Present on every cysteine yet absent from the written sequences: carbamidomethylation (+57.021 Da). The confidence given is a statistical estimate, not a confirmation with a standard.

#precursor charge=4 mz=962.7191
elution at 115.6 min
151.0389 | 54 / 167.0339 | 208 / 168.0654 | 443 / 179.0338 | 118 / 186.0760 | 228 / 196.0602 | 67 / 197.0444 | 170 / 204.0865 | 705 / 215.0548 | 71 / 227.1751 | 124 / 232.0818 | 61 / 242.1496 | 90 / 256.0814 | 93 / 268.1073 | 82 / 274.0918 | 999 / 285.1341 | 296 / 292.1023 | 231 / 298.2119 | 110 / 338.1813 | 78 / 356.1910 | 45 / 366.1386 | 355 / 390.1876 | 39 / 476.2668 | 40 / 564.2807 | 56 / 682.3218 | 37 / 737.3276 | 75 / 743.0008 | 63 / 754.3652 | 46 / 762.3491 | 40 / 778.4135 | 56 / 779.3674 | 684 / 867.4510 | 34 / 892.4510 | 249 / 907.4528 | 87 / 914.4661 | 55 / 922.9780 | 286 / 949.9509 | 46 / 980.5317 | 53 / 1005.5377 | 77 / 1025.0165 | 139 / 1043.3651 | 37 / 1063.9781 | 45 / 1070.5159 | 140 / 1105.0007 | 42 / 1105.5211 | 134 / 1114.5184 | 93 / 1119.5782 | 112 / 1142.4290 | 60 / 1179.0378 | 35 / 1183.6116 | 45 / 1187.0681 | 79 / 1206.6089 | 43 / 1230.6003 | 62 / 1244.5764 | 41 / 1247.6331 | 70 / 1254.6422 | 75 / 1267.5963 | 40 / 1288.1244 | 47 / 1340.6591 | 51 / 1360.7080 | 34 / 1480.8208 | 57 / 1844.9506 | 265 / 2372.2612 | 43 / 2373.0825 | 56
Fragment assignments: 338.18 y2 +YR; 682.32 y5 +NTE; 779.37 y6 +P; 390.19 y6++; 892.45 y7 +L; 1005.54 y8 +L; 1119.58 y9 +N; 1247.63 y10 +Q; 1360.71 y11 +L; 285.13 b2 +FH; 1043.37 b9; 1142.43 b10 +V; 743.00 b21+++; 1230.60 y10-NH3; 1105.00 b21-H2O++; 356.19 int LQN
Assignment: FHPDSNDDDVKELNVGGATNTFLLQNLLPNTEYR with an M+1 precursor
Match confidence: fairly confident
PTMs: none
Molecular formula: C168H256N46O58
Neutral mass: 3846.847 Da (M+1 peak)
Order not shown by the fragments: F1-H2, P3-D9, K11-T21, F22-L23, N30-E32, Y33-R34

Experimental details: Material from Salmo salar was analysed. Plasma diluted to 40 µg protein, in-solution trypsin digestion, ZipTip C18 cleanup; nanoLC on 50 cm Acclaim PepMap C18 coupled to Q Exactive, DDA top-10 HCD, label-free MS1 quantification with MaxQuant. Sample conditions: material: blood plasma. Digestion enzyme: trypsin. Measurements were performed with Q Exactive as the instrument.